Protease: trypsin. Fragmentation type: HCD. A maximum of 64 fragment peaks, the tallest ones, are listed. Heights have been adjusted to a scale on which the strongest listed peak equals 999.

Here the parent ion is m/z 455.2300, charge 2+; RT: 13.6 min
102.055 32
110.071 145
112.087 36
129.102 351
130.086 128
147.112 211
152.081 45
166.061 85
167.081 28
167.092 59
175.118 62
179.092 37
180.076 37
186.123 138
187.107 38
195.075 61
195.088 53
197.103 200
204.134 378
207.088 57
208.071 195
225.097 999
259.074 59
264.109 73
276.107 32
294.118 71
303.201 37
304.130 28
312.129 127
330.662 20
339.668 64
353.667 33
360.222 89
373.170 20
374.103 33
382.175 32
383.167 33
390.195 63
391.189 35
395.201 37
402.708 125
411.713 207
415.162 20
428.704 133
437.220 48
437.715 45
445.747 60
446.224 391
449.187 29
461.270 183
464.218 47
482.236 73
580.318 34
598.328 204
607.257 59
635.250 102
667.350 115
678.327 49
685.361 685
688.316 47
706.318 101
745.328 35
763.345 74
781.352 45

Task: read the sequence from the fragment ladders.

The precursor's neutral mass is 908.445 Da, given m/z 455.2300 and charge 2+.

y ladder, read from the C-terminal end, beginning with water plus a proton (19.018):
y1 147.112: +128.094 = K
y2 204.134: +57.022 = G
y3 303.201: +99.067 = V
y4 360.222: +57.021 = G
y5 461.270: +101.048 = T
y6 598.328: +137.058 = H
y7 685.361: +87.033 = S
Difference between MH+ and the last y ion: 224.09 = tentatively H + S, order unknown

The b series goes from the N-terminus, and its starting value is a proton (1.007):
b2 225.097: +224.090 = tentatively H + S, order unknown
b3 312.129: +87.032 = S
b4 449.187: +137.058 = H
b6 607.257: +158.070 = tentatively A + S, or G + T, order unknown
b7 706.318: +99.061 = V
b8 763.345: +57.027 = G
Last b -> MH+ - H2O (whole peptide): 128.10 = K

Putting the steps together: {224.090}SHTGVGK. This is not a full sequence.

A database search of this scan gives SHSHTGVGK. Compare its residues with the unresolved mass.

224.090 Da is SH, whose residues add up to 224.091.
Peptide mass: 908.446 Da (calculated).

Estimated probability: 0.99
Peak assignments: y1 (147.112), y2 (204.134), y3 (303.201), y4 (360.222), y5 (461.270), y6 (598.328), y7 (685.361), y8(2+) (411.713), b2 (225.097), b3 (312.129), b4 (449.187), b6 (607.257), b6(2+) (304.130), b7 (706.318), b7(2+) (353.667), b8 (763.345), b8(2+) (382.175), y1-H2O (129.102), y1-NH3 (130.086), y2-H2O (186.123), y2-NH3 (187.107), y6-H2O (580.318), y7-H2O (667.350), y8-H2O(2+) (402.708), b2-H2O (207.088), b3-H2O (294.118), b7-H2O (688.316), b8-H2O (745.328), b8-H2O(2+) (373.170), a2 (197.103), a7 (678.327), parent-H2O(2+) (446.224), internal SHTG (383.167), internal HTGV (395.201), Imm-H (110.071)